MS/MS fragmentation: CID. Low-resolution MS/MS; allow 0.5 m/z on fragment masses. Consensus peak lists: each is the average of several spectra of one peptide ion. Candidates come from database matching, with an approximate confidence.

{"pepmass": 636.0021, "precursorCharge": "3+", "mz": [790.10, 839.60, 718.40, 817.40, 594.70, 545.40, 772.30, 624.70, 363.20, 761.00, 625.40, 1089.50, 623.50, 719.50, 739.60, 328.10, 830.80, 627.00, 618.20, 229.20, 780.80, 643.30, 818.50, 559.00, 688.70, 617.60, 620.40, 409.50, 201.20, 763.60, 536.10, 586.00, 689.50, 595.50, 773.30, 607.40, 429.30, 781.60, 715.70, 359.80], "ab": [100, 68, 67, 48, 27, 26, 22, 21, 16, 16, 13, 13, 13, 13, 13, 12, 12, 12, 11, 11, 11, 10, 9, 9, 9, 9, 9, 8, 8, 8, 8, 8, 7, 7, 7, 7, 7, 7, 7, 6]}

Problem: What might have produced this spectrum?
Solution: {"DLVTTIFNNAVNQLSEK": "99%"}

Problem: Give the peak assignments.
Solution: [(790.10, "y14^2"), (839.60, "y15^2"), (718.40, "y6"), (817.40, "y7"), (594.70, "b11^2"), (545.40, "b10^2"), (772.30, "b14^2 or b7-H2O"), (363.20, "y3"), (625.40, "b6-H2O"), (1089.50, "b10"), (623.50, "y11-H2O^2"), (719.50, "y6 isotope"), (739.60, "y13^2"), (328.10, "b3"), (229.20, "b2"), (643.30, "b6"), (818.50, "y7 isotope"), (559.00, "y10^2"), (688.70, "y12^2"), (763.60, "b14-H2O^2"), (536.10, "b10-H2O^2"), (586.00, "b11-H2O^2"), (429.30, "b4"), (715.70, "b13^2"), (359.80, "y6^2")]